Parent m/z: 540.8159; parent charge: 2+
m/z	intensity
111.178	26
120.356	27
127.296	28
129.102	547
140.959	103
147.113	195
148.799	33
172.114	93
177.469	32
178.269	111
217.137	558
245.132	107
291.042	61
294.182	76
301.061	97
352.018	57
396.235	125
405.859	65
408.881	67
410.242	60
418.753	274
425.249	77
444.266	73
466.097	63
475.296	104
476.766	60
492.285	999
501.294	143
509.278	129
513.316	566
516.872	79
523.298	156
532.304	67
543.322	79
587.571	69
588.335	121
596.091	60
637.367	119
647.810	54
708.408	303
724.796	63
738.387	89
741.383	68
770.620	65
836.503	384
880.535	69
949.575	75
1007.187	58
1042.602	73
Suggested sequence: MIKAKSQFK (99%)
Modifications: none
Error: +1.0 ppm
Share of listed intensity explained: 44%
Bonds covered: 7 of 8
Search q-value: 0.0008
Protein's organism: Homo sapiens
Neutral mass: 1079.617 Da
Order taken from the database: S6-Q7
Assigned peaks:
111.178	26	none
120.356	27	none
127.296	28	none
129.102	547	y1-H2O
140.959	103	none
147.113	195	y1
148.799	33	none
172.114	93	none
177.469	32	none
178.269	111	none
217.137	558	a2
245.132	107	b2
291.042	61	none
294.182	76	y2
301.061	97	none
352.018	57	none
396.235	125	none
405.859	65	none
408.881	67	none
410.242	60	y7-NH3++
418.753	274	y7++
425.249	77	none
444.266	73	b4
466.097	63	none
475.296	104	y8++
476.766	60	none
492.285	999	none
501.294	143	none
509.278	129	y4
513.316	566	none
516.872	79	none
523.298	156	none
532.304	67	prec-NH3++
543.322	79	none
587.571	69	none
588.335	121	none
596.091	60	none
637.367	119	y5
647.810	54	none
708.408	303	y6
724.796	63	none
738.387	89	none
741.383	68	none
770.620	65	none
836.503	384	y7
880.535	69	none
949.575	75	y8
1007.187	58	none
1042.602	73	none

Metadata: Sample origin: Homo sapiens. Cell lysis, HLA class I capture with W6/32 or HLA-DR capture with L243 on Protein A Sepharose, acetic acid elution, MWCO filtration, C18 StageTip desalting; nanoLC-MS/MS on in-house C18 columns, Orbitrap Elite (patients) or Fusion Lumos (cell lines). Sample preparation did not include digestion with a protease. Note that fragmentation was by HCD.